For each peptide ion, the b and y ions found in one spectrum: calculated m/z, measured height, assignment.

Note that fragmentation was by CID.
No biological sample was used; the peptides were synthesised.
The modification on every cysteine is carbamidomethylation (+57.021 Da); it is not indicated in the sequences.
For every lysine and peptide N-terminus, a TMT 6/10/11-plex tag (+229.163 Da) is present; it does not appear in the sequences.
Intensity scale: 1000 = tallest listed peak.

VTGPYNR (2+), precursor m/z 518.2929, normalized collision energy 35
175.119,"220" (y1+)
289.162,"30" (y2+)
329.239,"440" (b1+)
354.177,"20" (y6++)
430.286,"210" (b2+)
452.225,"50" (y3+)
487.308,"1000" (b3+)
549.278,"80" (y4+)
584.361,"50" (b4+)
606.299,"270" (y5+)
707.347,"840" (y6+)
747.424,"610" (b5+)
861.467,"480" (b6+)

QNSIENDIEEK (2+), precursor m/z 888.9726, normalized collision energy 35
358.229,"150" (b1+)
376.276,"260" (y1+)
431.740,"20" (y5++)
472.272,"150" (b2+)
488.761,"20" (y6++)
505.318,"290" (y2+)
559.304,"250" (b3+)
634.361,"170" (y3+)
653.340,"20" (y9++)
672.388,"210" (b4+)
747.445,"940" (y4+)
801.430,"400" (b5+)
862.472,"140" (y5+)
915.473,"120" (b6+)
976.515,"380" (y6+)
1030.500,"1000" (b7+)
1105.557,"390" (y7+)
1143.584,"190" (b8+)
1218.641,"190" (y8+)
1272.627,"400" (b9+)
1305.674,"180" (y9+)
1401.670,"360" (b10+)
1419.716,"390" (y10+)

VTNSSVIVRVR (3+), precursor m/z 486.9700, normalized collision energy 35
175.119,"210" (y1+)
265.182,"50" (y4++)
274.187,"90" (y2+)
321.724,"160" (y5++)
329.239,"90" (b1+)
371.258,"120" (y6++)
414.774,"80" (y7++)
430.286,"150" (b2+)
458.290,"60" (y8++)
515.311,"70" (y9++)
529.357,"230" (y4+)
544.329,"160" (b3+)
565.836,"400" (y10++)
593.361,"1000" (b9++)
631.361,"170" (b4+)
642.441,"660" (y5+)
718.393,"320" (b5+)
741.509,"40" (y6+)
817.462,"280" (b6+)
930.546,"50" (b7+)
1029.614,"20" (y9+)

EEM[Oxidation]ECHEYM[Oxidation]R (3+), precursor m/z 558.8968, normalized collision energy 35
359.213,"182" (b1+)
376.163,"455" (y5++)
456.179,"455" (y6++)
488.255,"636" (b2+)
594.218,"273" (y8++)
595.736,"909" (b7++)
614.260,"727" (y4+)
635.291,"182" (b3+)
677.268,"364" (b8++)
750.786,"182" (b9++)
751.319,"818" (y5+)
764.333,"1000" (b4+)
924.364,"364" (b5+)

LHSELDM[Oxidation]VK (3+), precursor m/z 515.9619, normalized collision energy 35
240.660,"10" (b2++)
284.176,"30" (b3++)
311.693,"120" (y3++)
348.698,"260" (b4++)
369.207,"100" (y4++)
376.276,"800" (y1+)
405.240,"230" (b5++)
425.749,"110" (y5++)
462.753,"840" (b6++)
475.344,"400" (y2+)
480.313,"100" (b2+)
490.270,"20" (y6++)
533.786,"20" (y7++)
536.271,"1000" (b7++)
567.345,"30" (b3+)
585.805,"500" (b8++)
622.380,"230" (y3+)
696.388,"140" (b4+)
737.406,"160" (y4+)
809.472,"90" (b5+)
850.491,"30" (y5+)
924.499,"60" (b6+)

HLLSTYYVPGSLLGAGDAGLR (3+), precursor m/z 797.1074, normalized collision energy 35
288.203,"50" (y2+)
297.202,"20" (b3++)
340.718,"20" (b4++)
345.224,"100" (y3+)
391.242,"20" (b5++)
416.262,"140" (y4+)
471.772,"50" (y10++)
472.774,"270" (b6++)
480.313,"30" (b2+)
515.288,"30" (y11++)
531.289,"120" (y5+)
543.799,"70" (y12++)
554.305,"630" (b7++)
588.310,"430" (y6+)
592.325,"830" (y13++)
593.397,"220" (b3+)
603.840,"760" (b8++)
641.859,"110" (y14++)
652.366,"110" (b9++)
659.347,"350" (y7+)
680.429,"80" (b4+)
716.369,"1000" (y8+)
723.391,"100" (y15++)
724.393,"140" (b11++)
780.935,"290" (b12++)
781.477,"420" (b5+)
804.923,"30" (y16++)
829.453,"400" (y9+)
837.477,"680" (b13++)
855.446,"20" (y17++)
865.988,"520" (b14++)
898.963,"50" (y18++)
901.506,"550" (b15++)
930.017,"370" (b16++)
942.537,"100" (y10+)
944.540,"210" (b6+)
987.530,"160" (b17++)
1012.047,"30" (y20++)
1023.049,"140" (b18++)
1029.569,"50" (y11+)
1051.560,"190" (b19++)
1086.590,"50" (y12+)
1107.604,"210" (b7+)
1183.643,"630" (y13+)
1206.672,"650" (b8+)
1282.711,"50" (y14+)
1560.862,"10" (b12+)

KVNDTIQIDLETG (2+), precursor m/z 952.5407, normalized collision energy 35
565.353,"40" (b6++)
587.428,"20" (b1+)
629.382,"220" (b7++)
685.924,"140" (b8++)
686.497,"90" (b2+)
743.438,"1000" (b9++)
775.383,"10" (y7+)
800.539,"330" (b3+)
864.501,"690" (b11++)
888.467,"30" (y8+)
915.025,"160" (b12++)
915.566,"210" (b4+)
1016.614,"30" (b5+)
1129.698,"100" (b6+)
1257.757,"70" (b7+)
1370.841,"40" (b8+)
1485.868,"20" (b9+)

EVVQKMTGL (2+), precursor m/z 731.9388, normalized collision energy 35
359.213,"439" (b1+)
458.281,"357" (b2+)
503.302,"41" (y7++)
521.837,"602" (b5++)
552.836,"10" (y8++)
557.350,"316" (b3+)
587.357,"918" (b6++)
637.881,"1000" (b7++)
666.391,"857" (b8++)
685.408,"255" (b4+)
778.469,"235" (y5+)
906.528,"326" (y6+)
1005.596,"398" (y7+)
1042.666,"31" (b5+)
1104.665,"306" (y8+)
1173.707,"20" (b6+)

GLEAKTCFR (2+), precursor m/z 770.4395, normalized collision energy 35
287.192,"200" (b1+)
322.187,"80" (y2+)
400.276,"220" (b2+)
470.765,"40" (y5++)
479.310,"70" (b5++)
482.218,"90" (y3+)
506.284,"440" (y6++)
529.318,"820" (b3+)
529.834,"160" (b6++)
570.805,"100" (y7++)
583.266,"300" (y4+)
600.355,"170" (b4+)
609.849,"200" (b7++)
627.347,"70" (y8++)
683.384,"390" (b8++)
940.524,"180" (y5+)
957.613,"200" (b5+)
1011.561,"1000" (y6+)
1058.661,"70" (b6+)
1140.603,"270" (y7+)
1218.692,"70" (b7+)
1253.687,"110" (y8+)
1365.760,"430" (b8+)

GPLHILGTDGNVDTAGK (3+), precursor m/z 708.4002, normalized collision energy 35
317.697,"220" (b4++)
360.708,"20" (y5++)
374.239,"220" (b5++)
376.276,"70" (y1+)
430.781,"150" (b6++)
433.297,"590" (y2+)
459.292,"120" (b7++)
495.775,"30" (y8++)
497.328,"180" (b3+)
504.334,"290" (y3+)
509.816,"50" (b8++)
567.329,"450" (b9++)
595.840,"80" (b10++)
603.812,"20" (y10++)
605.382,"410" (y4+)
632.323,"40" (y11++)
634.387,"180" (b4+)
652.862,"1000" (b11++)
688.865,"400" (y12++)
702.396,"80" (b12++)
720.409,"730" (y5+)
745.407,"50" (y13++)
747.471,"230" (b5+)
759.909,"640" (b13++)
810.433,"310" (b14++)
813.936,"10" (y14++)
819.477,"200" (y6+)
845.952,"440" (b15++)
860.556,"200" (b6+)
874.462,"120" (b16++)
917.577,"50" (b7+)
919.004,"20" (y16++)
933.520,"40" (y7+)
990.542,"200" (y8+)
1018.625,"10" (b8+)
1105.569,"60" (y9+)
1133.652,"20" (b9+)
1190.673,"10" (b10+)
1206.616,"20" (y10+)
1263.638,"80" (y11+)
1376.722,"20" (y12+)